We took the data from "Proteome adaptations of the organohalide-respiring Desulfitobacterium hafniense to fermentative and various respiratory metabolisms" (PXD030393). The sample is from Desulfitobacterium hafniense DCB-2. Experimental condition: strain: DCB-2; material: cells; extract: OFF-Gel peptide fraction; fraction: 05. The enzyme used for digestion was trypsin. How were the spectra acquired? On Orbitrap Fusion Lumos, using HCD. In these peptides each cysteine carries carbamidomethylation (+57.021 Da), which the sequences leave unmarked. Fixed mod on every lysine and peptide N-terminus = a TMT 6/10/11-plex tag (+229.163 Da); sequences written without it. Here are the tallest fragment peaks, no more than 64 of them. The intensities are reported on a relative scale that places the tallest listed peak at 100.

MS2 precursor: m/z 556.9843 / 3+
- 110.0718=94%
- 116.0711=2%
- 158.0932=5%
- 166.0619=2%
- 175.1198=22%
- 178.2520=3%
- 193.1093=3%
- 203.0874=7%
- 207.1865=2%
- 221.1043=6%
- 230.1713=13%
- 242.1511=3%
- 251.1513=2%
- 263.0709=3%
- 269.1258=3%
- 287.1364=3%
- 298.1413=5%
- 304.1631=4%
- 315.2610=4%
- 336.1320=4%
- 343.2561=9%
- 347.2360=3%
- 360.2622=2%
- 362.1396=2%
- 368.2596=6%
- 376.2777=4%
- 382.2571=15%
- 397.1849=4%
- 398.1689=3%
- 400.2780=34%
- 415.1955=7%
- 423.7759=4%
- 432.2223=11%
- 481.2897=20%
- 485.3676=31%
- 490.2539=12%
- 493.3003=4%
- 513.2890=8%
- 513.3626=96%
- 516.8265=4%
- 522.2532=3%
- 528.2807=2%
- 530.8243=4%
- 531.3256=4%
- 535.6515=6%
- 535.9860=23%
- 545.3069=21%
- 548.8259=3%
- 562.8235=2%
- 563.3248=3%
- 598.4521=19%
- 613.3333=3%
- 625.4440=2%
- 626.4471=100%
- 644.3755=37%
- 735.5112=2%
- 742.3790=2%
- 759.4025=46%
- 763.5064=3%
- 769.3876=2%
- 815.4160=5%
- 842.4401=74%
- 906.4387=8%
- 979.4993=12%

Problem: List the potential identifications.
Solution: LGLLHM[+15.9949]DVIQER
Est. probability: 99%
Alternatives: none found

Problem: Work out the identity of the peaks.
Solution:
175.1198  y1
304.1631  y2
432.2223  y3
545.3069  y4
644.3755  y5
759.4025  y6
906.4387  y7
522.2532  y8^2+
343.2561  b1
400.2780  b2
513.3626  b3
626.4471  b4
763.5064  b5
382.2571  b5^2+
513.2890  b7^2+
562.8235  b8^2+
158.0932  y1-NH3
287.1364  y2-NH3
415.1955  y3-NH3
528.2807  y4-NH3
742.3790  y6-NH3
842.4401  y7-CH4SO
979.4993  y8-CH4SO
490.2539  y8-CH4SO^2+
315.2610  a1
485.3676  a3
598.4521  a4
735.5112  a5
535.6515  p-CH4SO^3+
242.1511  internal IQ
251.1513  internal LH
263.0709  internal M[+15.9949]D
362.1396  internal M[+15.9949]DV
110.0718  Imm-H
230.1713  tag ion
563.3248  b8^2+ isotope